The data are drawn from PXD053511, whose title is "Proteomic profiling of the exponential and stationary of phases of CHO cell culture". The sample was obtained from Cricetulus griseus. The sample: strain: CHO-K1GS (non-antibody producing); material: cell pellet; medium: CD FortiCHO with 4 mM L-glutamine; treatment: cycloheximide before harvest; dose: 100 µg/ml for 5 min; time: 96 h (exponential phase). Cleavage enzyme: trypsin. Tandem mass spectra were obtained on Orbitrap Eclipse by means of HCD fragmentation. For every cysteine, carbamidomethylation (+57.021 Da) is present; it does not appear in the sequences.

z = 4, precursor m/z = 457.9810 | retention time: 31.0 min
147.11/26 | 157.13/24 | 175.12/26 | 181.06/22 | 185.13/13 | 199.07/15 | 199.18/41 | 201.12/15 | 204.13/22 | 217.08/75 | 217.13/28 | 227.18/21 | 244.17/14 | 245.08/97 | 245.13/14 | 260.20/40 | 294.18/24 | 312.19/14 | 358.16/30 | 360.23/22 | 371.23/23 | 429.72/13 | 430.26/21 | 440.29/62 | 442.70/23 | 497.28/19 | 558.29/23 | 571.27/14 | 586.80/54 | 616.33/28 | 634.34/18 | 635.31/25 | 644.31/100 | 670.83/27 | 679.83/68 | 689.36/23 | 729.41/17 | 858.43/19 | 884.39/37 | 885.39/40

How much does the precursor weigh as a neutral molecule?
1827.895 Da, which is the difference m/z − 1.00728 multiplied by 4.

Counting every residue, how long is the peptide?
Residues: 18.

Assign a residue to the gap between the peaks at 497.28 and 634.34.
The gap amounts to 137.06; the matching residue is histidine (H) at residue mass 137.06.

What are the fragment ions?
y1 +K at 147.11, y2 +G at 204.13, y4 +GV at 360.23, y5 +H at 497.28, y6 +H at 634.34, y8 +SH at 858.43, y8^2+ at 429.72, y11^2+ +GSL at 558.29, y12^2+ +G at 586.80, y13^2+ +N(+0.98) at 644.31, y14^2+ +A at 679.83, b2 +DE at 245.08, b3 +I at 358.16, y13-H2O^2+ at 635.31, y14-H2O^2+ at 670.83, a2 at 217.08, int. LA-CO at 157.13, int. LA at 185.13, int. IL-CO at 199.18, int. SL at 201.12, int. IL at 227.18

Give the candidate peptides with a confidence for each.
DEILAN(+0.98)GGSLSHHHGVGK
Reliability: 99%
Alternative assignments: none found

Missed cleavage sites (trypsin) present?
There are none.